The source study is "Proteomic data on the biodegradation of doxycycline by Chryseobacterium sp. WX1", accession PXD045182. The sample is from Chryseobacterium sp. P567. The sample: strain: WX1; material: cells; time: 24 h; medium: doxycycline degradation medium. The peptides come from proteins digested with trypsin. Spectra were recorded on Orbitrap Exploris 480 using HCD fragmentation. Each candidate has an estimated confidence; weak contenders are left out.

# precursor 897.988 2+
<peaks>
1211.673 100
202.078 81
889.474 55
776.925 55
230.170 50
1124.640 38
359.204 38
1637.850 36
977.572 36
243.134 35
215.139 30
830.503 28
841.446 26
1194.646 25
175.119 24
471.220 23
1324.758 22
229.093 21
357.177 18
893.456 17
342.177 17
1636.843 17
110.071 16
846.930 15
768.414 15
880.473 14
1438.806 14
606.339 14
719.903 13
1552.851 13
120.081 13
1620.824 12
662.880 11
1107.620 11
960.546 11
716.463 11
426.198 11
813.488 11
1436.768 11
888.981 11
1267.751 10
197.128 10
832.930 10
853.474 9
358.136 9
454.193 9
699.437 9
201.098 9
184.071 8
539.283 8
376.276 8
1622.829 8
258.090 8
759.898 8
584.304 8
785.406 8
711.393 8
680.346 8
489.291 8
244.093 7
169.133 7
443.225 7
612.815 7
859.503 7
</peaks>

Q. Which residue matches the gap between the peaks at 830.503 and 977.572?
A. The gap comes to 147.069. The residue that fits is phenylalanine (F), residue mass 147.068.

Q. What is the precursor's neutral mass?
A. With 1.00728 as the proton mass, (m/z − 1.00728) × 2 = 1793.961 Da.

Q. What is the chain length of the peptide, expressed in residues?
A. A total of 13 residues.

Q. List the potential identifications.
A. LENNLSFFNK(+229.16)PSR - firm, 99%

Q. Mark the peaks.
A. y8 (1211.673), precursor-NH3^2 (889.474), y11^2 (776.925), cleaved tag (230.170), y7 (1124.640), y3 (359.204), y6 (977.572), b2 (243.134), a2 (215.139), y5 (830.503), y12^2 (841.446), y8-NH3 (1194.646), y1 (175.119), b4 (471.220), y9 (1324.758), int(NN) (229.093), b3 (357.177), y3-NH3 (342.177), y11-NH3^2 (768.414), y10 (1438.806), y8^2 (606.339), y10^2 (719.903), y11 (1552.851), F immonium (120.081), y9^2 (662.880), y7-NH3 (1107.620), y6-NH3 (960.546), y4 (716.463), b10 (1436.768), precursor-H2O^2 (888.981), y12-NH3^2 (832.930), int(ENN) (358.136), b4-NH3 (454.193), y4-NH3 (699.437), int(NN-CO) (201.098), b5 (584.304), y10-NH3^2 (711.393), y6^2 (489.291), int(EN) (244.093), a4 (443.225)

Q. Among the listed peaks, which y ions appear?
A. y1, y3, y4, y5, y6, y7, y8, y9, y10, y11 and y12.

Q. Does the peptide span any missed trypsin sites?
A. None present.